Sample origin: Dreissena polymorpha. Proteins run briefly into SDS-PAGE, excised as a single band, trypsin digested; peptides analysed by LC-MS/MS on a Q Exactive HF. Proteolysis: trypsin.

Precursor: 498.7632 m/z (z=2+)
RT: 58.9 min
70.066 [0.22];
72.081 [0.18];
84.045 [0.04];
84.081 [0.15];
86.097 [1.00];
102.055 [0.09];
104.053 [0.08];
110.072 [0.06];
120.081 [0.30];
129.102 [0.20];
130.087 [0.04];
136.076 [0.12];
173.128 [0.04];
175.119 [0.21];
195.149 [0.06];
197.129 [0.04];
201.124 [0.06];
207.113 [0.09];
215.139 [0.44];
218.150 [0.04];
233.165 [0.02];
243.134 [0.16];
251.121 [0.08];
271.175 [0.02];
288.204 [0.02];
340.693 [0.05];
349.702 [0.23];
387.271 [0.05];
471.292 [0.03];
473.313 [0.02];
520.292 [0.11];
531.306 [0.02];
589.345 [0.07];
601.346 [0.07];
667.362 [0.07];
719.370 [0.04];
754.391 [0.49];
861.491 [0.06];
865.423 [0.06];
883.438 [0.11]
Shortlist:
  LESFTMLR	secure
PTMs: none
Molecular formula: C44H73N11O13S
Bonds covered: 6 of 7
Neutral mass: 995.512 Da
Fragment assignments: imm. E-H2O 84.045 | imm. L/I 86.097 | imm. E 102.055 | imm. M 104.053 | imm. F 120.081 | y1 175.119 | a2 215.139 | b2 243.134 | y2-NH3 271.175 | y2 288.204 | y4 520.292 | y5 667.362 | y6 754.391 | y7-H2O 865.423 | y7 883.438